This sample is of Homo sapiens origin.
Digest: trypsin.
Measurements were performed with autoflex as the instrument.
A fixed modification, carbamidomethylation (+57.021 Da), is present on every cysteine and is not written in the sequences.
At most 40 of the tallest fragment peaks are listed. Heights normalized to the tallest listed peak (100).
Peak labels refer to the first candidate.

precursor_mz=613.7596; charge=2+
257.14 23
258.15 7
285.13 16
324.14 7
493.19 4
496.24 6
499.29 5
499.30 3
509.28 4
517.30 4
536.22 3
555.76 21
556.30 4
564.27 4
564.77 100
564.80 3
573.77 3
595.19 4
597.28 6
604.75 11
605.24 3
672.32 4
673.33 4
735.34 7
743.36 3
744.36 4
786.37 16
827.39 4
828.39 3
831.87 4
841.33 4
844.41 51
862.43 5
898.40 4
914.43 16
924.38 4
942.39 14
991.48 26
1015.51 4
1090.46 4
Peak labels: y4 (597.28), y7 (942.39), b2 (285.13), y2-H3PO4 (258.15), y4-H3PO4 (499.30), y6-H3PO4 (743.36), y7-H3PO4 (844.41), y7-H2O (924.38), y8-H3PO4 (991.48), y8-H3PO4^2+ (496.24), y8-H2O^2+ (536.22), a2 (257.14), precursor-H3PO4^2+ (564.77), precursor-H2O^2+ (604.75), precursor-NH3^2+ (605.24), FTED internal (493.19)
Best hit: HFTEDIQT(ph)R
Est. probability: 0.80
Next best: HFT(ph)EDIQTR (prob. 0.20)
Localization is not certain.
Neutral mass: 1225.505 Da